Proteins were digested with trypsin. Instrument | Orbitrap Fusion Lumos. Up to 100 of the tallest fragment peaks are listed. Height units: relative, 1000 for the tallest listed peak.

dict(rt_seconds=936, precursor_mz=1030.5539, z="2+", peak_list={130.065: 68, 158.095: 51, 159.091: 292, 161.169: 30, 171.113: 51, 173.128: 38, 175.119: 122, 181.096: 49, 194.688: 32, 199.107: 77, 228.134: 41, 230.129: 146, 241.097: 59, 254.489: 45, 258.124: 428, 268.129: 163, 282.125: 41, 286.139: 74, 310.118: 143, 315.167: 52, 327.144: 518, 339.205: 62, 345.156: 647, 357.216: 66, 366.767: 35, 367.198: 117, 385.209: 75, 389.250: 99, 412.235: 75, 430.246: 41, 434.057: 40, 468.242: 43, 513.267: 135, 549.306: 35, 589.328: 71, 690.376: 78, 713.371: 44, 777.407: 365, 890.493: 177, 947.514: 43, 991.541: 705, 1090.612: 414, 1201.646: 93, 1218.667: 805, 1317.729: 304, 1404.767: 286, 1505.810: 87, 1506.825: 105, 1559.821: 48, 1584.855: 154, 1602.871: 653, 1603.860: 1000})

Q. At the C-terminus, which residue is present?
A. Arginine (R)

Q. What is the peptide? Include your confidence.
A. WASLPTSVQVTISTAETLR (near certain)

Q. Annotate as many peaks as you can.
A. 1218.67 is y11, 991.54 is y9, 1602.87 is y15, 345.16 is b3, 327.14 is b3-H2O, 258.12 is b2, 1090.61 is y10, 777.41 is y7, 1317.73 is y12, 159.09 is imm W, 1404.77 is y13, 890.49 is y8, 268.13 is internal-PTS-H2O, 1584.86 is y15-H2O, 230.13 is a2, 513.27 is internal-PTSVQ, 175.12 is y1, 1506.83 is y14 isotope, 389.25 is y3, 1201.65 is y11-NH3, 1505.81 is y14, 690.38 is y6, 199.11 is internal-PT, 385.21 is internal-PTSV, 286.14 is internal-PTS, 589.33 is y5, 315.17 is internal-SVQ, 171.11 is internal-PT-CO, 158.10 is y1-NH3, 181.10 is internal-PT-H2O, 228.13 is internal-VQ

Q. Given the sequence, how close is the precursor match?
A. The error is -0.8 ppm relative to the theoretical m/z of 1030.5548.

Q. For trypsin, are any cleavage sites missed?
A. Count: 0.

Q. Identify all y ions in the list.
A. y1, y3, y5, y6, y7, y8, y9, y10, y11, y12, y13, y14 and y15.

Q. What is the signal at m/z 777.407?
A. What appears at m/z 777.407 is y7, namely the last 7 residues (STAETLR), charge 1+.